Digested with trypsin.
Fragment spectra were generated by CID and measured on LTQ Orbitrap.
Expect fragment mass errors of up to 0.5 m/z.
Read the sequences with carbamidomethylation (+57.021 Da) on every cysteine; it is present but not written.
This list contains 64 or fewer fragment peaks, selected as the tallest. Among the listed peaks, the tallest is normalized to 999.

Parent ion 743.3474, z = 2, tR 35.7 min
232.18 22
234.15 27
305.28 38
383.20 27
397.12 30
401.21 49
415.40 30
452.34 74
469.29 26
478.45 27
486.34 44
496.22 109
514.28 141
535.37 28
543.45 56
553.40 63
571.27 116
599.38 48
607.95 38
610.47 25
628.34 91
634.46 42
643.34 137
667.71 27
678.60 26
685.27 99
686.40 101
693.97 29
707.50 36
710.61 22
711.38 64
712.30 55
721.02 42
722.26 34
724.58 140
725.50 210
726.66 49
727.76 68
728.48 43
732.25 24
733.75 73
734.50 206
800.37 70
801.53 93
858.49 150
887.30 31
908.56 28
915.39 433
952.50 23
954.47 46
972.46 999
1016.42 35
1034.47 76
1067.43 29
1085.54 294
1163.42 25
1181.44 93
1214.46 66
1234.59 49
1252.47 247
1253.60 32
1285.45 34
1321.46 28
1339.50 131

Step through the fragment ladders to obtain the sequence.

A precursor at m/z 743.3474 with charge 2+ means a neutral mass of 1484.680 Da.

y fragments, read from the C-terminus, starting with one water and one proton (19.018):
y2 234.15: +215.13 = maybe K/Q + S, or N + T; order not shown
y3 305.28: +71.13 = A
y4 452.34: +147.06 = F
y5 599.38: +147.04 = tentatively F, or M(+15.99)
y6 686.40: +87.02 = S
y7 801.53: +115.13 = D
y8 858.49: +56.96 = G
y9 915.39: +56.90 = G
y10 972.46: +57.07 = G
y11 1085.54: +113.08 = L/I
y12 1214.46: +128.92 = E
y13 1285.45: +70.99 = A
Step from the last y ion to MH+: 200.24 = maybe A + E, or L/I + S, or T + V; order not shown

b series | from N-terminus | start H+ (1.007):
b? 514.28: +513.27 = unidentified residues
b? 571.27: +56.99 = G
b? 628.34: +57.07 = G
b? 685.27: +56.93 = G
b? 800.37: +115.10 = D
b? 887.30: +86.93 = S
b? 1034.47: +147.17 = tentatively F, or M(+15.99)
b? 1181.44: +146.97 = F
b? 1252.47: +71.03 = A
b? 1339.50: +87.03 = S
End of the b ladder to MH+ - H2O: 128.18 = K/Q

Putting the steps together: {200.24}AELGGGDS{147.17}FAS(K/Q). This is not a full sequence. Any L could be I.

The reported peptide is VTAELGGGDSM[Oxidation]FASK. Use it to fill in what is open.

- VT: calculated 200.116, observed 200.24
- M[Oxidation]: calculated 147.035, observed 147.17
Total: 1484.682 Da calculated, 1484.680 Da from the precursor.

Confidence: near certain
Peak annotations: 972.46 is y10, 915.39 is y9, 1085.54 is y11, 1252.47 is b13, 734.50 is p-H2O++, 858.49 is y8, 514.28 is b5, 643.34 is y13++, 1339.50 is b14, 571.27 is b6, 496.22 is b5-H2O, 686.40 is y6, 685.27 is b8, 801.53 is y7, 1181.44 is b12, 628.34 is b7, 1034.47 is b11, 452.34 is y4, 800.37 is b9, 1214.46 is y12, 553.40 is b6-H2O, 1234.59 is b13-H2O, 599.38 is y5, 954.47 is y10-H2O, 486.34 is a5, 305.28 is y3, 607.95 is y12++, 1016.42 is b11-H2O, 1285.45 is y13, 1253.60 is b13 M+1, 887.30 is b10, 693.97 is y14++, 1067.43 is y11-H2O, 1321.46 is b14-H2O, 234.15 is y2, 383.20 is b4-H2O, 610.47 is b7-H2O, 1163.42 is b12-H2O